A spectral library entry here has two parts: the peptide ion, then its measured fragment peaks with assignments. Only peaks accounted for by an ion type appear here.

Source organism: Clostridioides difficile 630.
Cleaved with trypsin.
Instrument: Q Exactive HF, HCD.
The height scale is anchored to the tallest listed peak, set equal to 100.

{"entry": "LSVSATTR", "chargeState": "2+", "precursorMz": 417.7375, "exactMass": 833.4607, "productMz": [158.093, 159.078, 159.113, 173.129, 175.119, 183.114, 187.108, 201.124, 203.103, 259.141, 274.141, 276.167, 282.181, 360.187, 377.216, 431.229, 448.252, 517.274, 518.261, 535.284, 616.338, 634.353, 703.374, 721.385], "i": [4, 1, 14, 26, 24, 5, 8, 21, 1, 6, 1, 3, 5, 5, 9, 1, 19, 4, 2, 100, 3, 57, 9, 59], "annotation": ["y1-NH3+", "int(SA)", "int(SV-CO)", "a2+", "y1+", "b2-H2O+", "int(SV)", "b2+", "int(TT)", "y2-NH3+", "int(SVS)", "y2+", "b3-H2O+", "y3-NH3+", "y3+", "y4-NH3+", "y4+", "y5-H2O+", "y5-NH3+", "y5+", "y6-H2O+", "y6+", "y7-H2O+", "y7+"]}
How sure: 99%

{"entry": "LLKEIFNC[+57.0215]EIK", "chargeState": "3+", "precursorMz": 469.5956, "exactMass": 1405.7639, "productMz": [102.056, 120.081, 129.103, 130.086, 133.043, 147.113, 199.181, 215.139, 227.176, 240.134, 242.187, 243.134, 258.144, 260.196, 262.118, 275.081, 290.081, 355.268, 371.229, 389.243, 403.165, 404.124, 456.318, 466.301, 484.313, 517.205, 549.271, 551.195, 582.295, 590.805, 597.398, 646.284, 663.315, 810.383, 906.432, 923.463, 1034.492, 1035.479, 1052.508], "i": [3, 94, 100, 18, 3, 29, 37, 8, 9, 7, 15, 3, 4, 20, 3, 10, 11, 3, 26, 2, 3, 16, 9, 3, 22, 2, 25, 3, 2, 13, 11, 17, 41, 21, 2, 14, 8, 9, 27], "annotation": ["imm E", "imm F", "y1-H2O+", "y1-NH3+", "imm C(cam)", "y1+", "a2+", "int(EI-CO)", "b2+", "int(KE-H2O)", "y2-H2O+", "int(EI)", "int(KE)", "y2+", "int(FN)", "int(NC[+57.0215])", "int(C[+57.0215]E)", "b3+", "y3-H2O+", "y3+", "int(C[+57.0215]EI)", "int(NC[+57.0215]E)", "a4+", "b4-H2O+", "b4+", "int(NC[+57.0215]EI)", "y4+", "int(FNC[+57.0215]E)", "y9-NH3++", "y9++", "b5+", "y5-NH3+", "y5+", "y6+", "y7-NH3+", "y7+", "y8-H2O+", "y8-NH3+", "y8+"]}
How sure: 99%

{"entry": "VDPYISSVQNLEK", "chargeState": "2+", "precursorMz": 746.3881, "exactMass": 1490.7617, "productMz": [129.103, 130.086, 136.076, 147.113, 187.107, 215.103, 258.145, 276.156, 312.155, 374.210, 376.151, 389.238, 447.222, 461.239, 475.220, 486.250, 489.235, 503.282, 614.317, 631.348, 639.340, 730.404, 817.441, 886.468, 887.441, 904.474, 1000.533, 1017.555, 1180.608, 1277.677], "i": [13, 5, 25, 11, 4, 7, 9, 3, 7, 20, 16, 3, 4, 4, 11, 2, 3, 12, 4, 15, 10, 8, 25, 3, 3, 100, 2, 61, 37, 8], "annotation": ["y1-H2O+", "y1-NH3+", "imm Y", "y1+", "a2+", "b2+", "y2-H2O+", "y2+", "b3+", "int(PYI)", "int(DPY)", "y3+", "a4+", "int(PYIS)", "b4+", "y4-NH3+", "int(DPYI)", "y4+", "y5-NH3+", "y5+", "y11++", "y6+", "y7+", "y8-H2O+", "y8-NH3+", "y8+", "y9-NH3+", "y9+", "y10+", "y11+"]}
How sure: 99%